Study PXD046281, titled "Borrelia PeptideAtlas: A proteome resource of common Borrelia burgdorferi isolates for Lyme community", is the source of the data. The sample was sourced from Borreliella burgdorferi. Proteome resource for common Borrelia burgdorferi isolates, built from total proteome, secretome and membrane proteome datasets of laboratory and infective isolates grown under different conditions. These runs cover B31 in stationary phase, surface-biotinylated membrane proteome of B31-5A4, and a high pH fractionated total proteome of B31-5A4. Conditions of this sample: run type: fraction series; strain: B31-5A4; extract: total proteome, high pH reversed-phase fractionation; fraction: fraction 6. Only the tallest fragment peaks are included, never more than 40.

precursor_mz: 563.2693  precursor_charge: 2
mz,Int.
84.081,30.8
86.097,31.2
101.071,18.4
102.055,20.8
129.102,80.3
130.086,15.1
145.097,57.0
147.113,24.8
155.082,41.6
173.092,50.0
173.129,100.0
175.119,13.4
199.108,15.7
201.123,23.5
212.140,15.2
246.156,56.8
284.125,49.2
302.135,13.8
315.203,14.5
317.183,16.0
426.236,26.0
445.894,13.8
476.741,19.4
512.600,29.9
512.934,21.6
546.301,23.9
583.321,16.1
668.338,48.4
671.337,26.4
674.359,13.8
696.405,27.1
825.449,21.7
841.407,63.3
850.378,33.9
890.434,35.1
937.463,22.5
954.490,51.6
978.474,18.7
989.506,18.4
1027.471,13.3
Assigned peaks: no assignments
Assignment: no confident match